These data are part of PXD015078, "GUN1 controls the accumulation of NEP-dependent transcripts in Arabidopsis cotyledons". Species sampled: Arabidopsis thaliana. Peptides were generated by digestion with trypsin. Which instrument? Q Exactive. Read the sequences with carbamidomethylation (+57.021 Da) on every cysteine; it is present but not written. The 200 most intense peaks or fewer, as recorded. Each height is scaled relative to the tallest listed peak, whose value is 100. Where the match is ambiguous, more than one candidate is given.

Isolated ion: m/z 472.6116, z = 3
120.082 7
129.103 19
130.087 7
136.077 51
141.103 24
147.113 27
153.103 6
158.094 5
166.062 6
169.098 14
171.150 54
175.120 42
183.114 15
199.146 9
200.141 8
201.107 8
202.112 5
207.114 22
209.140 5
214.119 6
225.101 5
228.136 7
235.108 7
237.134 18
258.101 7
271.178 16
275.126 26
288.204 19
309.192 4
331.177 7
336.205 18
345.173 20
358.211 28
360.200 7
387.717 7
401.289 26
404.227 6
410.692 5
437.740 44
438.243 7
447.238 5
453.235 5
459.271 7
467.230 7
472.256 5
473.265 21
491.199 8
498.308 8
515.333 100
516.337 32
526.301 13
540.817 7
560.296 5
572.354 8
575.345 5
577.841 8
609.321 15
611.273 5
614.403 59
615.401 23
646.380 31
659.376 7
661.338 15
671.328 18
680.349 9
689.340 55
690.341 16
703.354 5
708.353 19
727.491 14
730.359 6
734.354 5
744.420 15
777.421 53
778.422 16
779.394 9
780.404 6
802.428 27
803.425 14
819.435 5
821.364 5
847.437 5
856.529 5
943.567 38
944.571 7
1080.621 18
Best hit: VVHHSEIVNILR
ID confidence: secure, 99%
PTMs: none
Chemical formula: C63H106N20O17
Theoretical neutral mass: 1414.8045 Da
Intensity explained: 53%
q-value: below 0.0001
Observed mass: 1414.813 Da
Labelled peaks: 158.094 (y1-NH3), 171.150 (a2), 175.120 (y1), 199.146 (b2), 200.141 (internal NI-CO), 214.119 (internal VN), 225.101 (internal HS), 228.136 (internal NI), 237.134 (b4^2+), 271.178 (y2-NH3), 275.126 (internal HH), 288.204 (y2), 336.205 (b3), 345.173 (b6^2+), 401.289 (y3), 467.230 (internal HSEI), 491.199 (internal HHSE), 498.308 (y4-NH3), 515.333 (y4), 516.337 (y4 iso1), 540.817 (y9^2+), 560.296 (b5), 614.403 (y5), 615.401 (y5 iso1), 671.328 (b6-H2O), 689.340 (b6), 690.341 (b6 iso1), 727.491 (y6), 802.428 (b7), 803.425 (b7 iso1), 856.529 (y7), 943.567 (y8), 944.571 (y8 iso1), 1080.621 (y9)